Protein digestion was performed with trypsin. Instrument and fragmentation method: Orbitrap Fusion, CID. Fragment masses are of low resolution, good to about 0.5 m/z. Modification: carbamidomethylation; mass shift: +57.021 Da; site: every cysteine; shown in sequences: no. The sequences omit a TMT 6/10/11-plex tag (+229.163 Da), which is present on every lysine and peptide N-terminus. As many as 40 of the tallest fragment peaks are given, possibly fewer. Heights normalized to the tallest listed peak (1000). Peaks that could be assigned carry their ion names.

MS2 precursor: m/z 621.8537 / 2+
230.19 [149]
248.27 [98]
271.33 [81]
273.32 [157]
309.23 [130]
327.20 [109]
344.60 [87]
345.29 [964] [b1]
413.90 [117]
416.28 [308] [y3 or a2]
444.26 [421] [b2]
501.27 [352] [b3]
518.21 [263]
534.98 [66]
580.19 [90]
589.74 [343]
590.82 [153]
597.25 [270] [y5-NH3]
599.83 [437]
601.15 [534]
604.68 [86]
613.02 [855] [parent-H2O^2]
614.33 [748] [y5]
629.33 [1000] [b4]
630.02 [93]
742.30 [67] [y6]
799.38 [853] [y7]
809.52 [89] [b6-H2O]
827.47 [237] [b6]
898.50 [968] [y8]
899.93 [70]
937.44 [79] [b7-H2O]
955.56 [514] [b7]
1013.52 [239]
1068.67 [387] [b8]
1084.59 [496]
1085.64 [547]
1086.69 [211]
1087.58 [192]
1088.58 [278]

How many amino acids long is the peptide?
Number of residues: 9.

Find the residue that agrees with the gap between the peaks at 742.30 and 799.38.
The residue mass of glycine (G) is 57.02, which matches the gap of 57.08.

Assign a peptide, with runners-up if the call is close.
DVGQPTQLR
P(correct): 99%

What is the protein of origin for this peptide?
Uncharacterized protein (PAPYR_8413, A0ABQ8UAP8), residues 231 to 239.

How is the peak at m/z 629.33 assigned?
m/z 629.33 corresponds to b4, i.e. the first 4 residues (DVGQ), charge 1+.

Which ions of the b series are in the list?
b1, b2, b3, b4, b6, b7 and b8.